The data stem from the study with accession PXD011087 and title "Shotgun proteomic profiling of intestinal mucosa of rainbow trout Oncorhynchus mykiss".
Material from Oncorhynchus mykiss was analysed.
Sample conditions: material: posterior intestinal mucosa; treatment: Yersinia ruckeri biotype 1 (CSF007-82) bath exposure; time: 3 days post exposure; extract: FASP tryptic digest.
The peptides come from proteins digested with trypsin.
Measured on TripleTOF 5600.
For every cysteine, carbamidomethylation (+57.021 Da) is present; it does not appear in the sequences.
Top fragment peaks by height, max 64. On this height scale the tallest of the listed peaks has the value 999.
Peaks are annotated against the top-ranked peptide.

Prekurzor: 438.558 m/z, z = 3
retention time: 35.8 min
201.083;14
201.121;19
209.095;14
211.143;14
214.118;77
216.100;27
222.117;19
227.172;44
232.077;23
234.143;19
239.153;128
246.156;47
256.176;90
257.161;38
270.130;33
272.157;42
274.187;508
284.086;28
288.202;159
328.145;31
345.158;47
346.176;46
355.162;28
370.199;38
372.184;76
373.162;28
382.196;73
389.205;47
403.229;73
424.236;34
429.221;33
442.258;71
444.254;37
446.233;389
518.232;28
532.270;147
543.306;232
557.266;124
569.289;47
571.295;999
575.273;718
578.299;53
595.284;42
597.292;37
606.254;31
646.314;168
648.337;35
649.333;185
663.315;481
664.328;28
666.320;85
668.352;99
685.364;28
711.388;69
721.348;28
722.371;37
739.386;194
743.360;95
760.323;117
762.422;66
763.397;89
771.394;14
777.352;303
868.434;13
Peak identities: b2-NH3 (239.153) | b2 (256.176) | y2-NH3 (257.161) | y2 (274.187) | int PAEG (355.162) | b6++ (370.199) | y7++ (372.184) | b3 (442.258) | y4 (446.233) | a4 (543.306) | y5-H2O (557.266) | b4 (571.295) | y5 (575.273) | y6 (646.314) | b5 (668.352) | a6 (711.388) | b6-NH3 (722.371) | b6 (739.386) | y7 (743.360) | b7 (868.434)
Best hit: VRWEPAEGDVR (prob. 99%)
Chemical formula: C57H88N18O18; Backbone bonds with an ion: 7 of 10; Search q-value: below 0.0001; Order taken from the database: V1-R2, G8-D9, V10-R11